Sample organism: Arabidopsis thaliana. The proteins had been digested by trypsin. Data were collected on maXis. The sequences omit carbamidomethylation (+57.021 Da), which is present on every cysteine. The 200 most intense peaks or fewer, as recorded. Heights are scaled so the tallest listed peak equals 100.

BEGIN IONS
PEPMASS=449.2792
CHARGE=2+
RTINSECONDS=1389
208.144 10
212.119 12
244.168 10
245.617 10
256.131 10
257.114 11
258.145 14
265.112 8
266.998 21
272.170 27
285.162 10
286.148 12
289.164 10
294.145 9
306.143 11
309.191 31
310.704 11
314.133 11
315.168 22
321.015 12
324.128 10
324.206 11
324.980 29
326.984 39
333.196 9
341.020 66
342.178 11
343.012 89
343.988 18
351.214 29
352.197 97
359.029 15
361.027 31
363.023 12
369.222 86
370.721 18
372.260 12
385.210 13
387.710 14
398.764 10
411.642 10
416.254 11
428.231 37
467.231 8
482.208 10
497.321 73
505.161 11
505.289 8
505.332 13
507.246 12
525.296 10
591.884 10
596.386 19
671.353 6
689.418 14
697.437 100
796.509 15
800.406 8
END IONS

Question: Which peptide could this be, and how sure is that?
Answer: TVTVKPPR
Assignment confidence: 99%

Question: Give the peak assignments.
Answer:
mz,ion
272.17,y2
351.21,y3-H2O
352.20,y3-NH3
369.22,y3
497.32,y4
596.39,y5
697.44,y6
796.51,y7

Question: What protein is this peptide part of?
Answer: Subtilisin-like protease SBT1.6 (SBT1.6, O49607), residues 700 to 707.

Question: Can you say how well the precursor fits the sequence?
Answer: We calculate m/z 449.2795, so the error is -0.6 ppm.

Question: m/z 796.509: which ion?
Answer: The signal at m/z 796.509 is annotated y7: the last 7 residues (VTVKPPR), charge 1+.

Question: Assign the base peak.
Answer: m/z 697.437 corresponds to y6, i.e. the last 6 residues (TVKPPR), charge 1+.